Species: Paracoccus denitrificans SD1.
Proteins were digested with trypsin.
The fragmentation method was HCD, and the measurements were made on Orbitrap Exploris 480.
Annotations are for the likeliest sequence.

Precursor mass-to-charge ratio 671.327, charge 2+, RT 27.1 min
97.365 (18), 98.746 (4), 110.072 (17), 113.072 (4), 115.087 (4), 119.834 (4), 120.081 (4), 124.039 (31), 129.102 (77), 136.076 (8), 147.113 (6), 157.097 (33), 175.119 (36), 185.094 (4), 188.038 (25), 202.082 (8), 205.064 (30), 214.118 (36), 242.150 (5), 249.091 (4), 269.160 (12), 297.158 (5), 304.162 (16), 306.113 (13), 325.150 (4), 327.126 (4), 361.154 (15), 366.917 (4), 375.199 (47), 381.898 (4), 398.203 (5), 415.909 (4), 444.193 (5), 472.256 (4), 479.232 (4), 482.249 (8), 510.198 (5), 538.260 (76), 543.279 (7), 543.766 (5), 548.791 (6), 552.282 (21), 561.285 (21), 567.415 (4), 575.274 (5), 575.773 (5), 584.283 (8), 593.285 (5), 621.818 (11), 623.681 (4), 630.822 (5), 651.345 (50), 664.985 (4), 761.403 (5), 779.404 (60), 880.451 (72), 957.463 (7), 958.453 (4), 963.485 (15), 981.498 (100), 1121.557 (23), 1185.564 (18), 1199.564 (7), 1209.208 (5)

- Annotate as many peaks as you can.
  175.119 [y1 +R], 304.162 [y2 +E], 375.199 [y3 +A], 538.260 [y4 +Y], 651.345 [y5 +I], 779.404 [y6 +Q], 880.451 [y7 +T], 981.498 [y8 +T], 1185.564 [y10 +GM[Oxidation]], 593.285 [y10++], 157.097 [b2 +GV], 214.118 [b3 +G], 361.154 [b4 +M[Oxidation]], 963.485 [y8-H2O], 482.249 [y8-H2O++], 1121.557 [y10-CH4SO], 561.285 [y10-CH4SO++], 584.283 [y10-H2O++], 297.158 [b4-CH4SO], 398.203 [b5-CH4SO], 444.193 [b5-H2O], 129.102 [a2], 205.064 [internal GM[Oxidation]], 242.150 [internal QI], 249.091 [internal M[Oxidation]T], 306.113 [internal GM[Oxidation]T], 136.076 [immonium Y]

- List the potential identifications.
  GVGM[Oxidation]TTQIYAER
Probability correct: 99%

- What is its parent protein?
  4-aminobutyrate aminotransferase apoenzyme (Pden_2338, A1B4I5), residues 15 to 26.

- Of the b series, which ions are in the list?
  b2, b3 and b4.

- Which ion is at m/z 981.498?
  Peak at m/z 981.498, assigned y8: the last 8 residues (TTQIYAER), charge 1+.